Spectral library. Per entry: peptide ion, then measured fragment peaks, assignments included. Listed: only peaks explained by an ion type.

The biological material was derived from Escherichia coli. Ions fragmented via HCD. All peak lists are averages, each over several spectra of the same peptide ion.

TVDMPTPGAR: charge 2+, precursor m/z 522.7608
173.128	100% (a2)
598.330	47% (y6)
316.150	46% (b3)
201.123	28% (b2)
844.397	22% (y8)
729.370	14% (y7)
175.119	13% (y1)
74.061	9% (a1)
400.230	9% (y4)
383.203	7% (y4-NH3)
298.139	6% (b3-H2O)
580.320	3% (y6-H2O)
104.053	3% (imm(M))
226.118	3% (PGA internal)
501.277	3% (y5)
112.087	2% (imm(R-NH3))
Match confidence: 99%

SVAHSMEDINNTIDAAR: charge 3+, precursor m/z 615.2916
432.220	100% (y4)
857.342	85% (b8)
545.304	81% (y5)
317.193	70% (y3)
175.119	45% (y1)
159.113	40% (a2)
646.351	39% (y6)
714.324	36% (a7)
216.098	33% (NT internal)
760.395	29% (y7)
874.436	22% (y8)
395.203	21% (b4)
970.428	17% (b9)
209.103	16% (AH internal)
482.235	15% (b5)
743.372	15% (y7-NH3)
187.108	14% (b2)
742.318	12% (b7)
367.209	11% (a4)
1084.472	10% (b10)
857.417	10% (y8-NH3)
158.092	10% (y1-NH3)
246.156	8% (y2)
613.277	8% (b6)
595.265	7% (b6-H2O)
229.093	7% (NN internal)
258.109	7% (DAA internal)
143.081	6% (AA internal)
Match confidence: 99%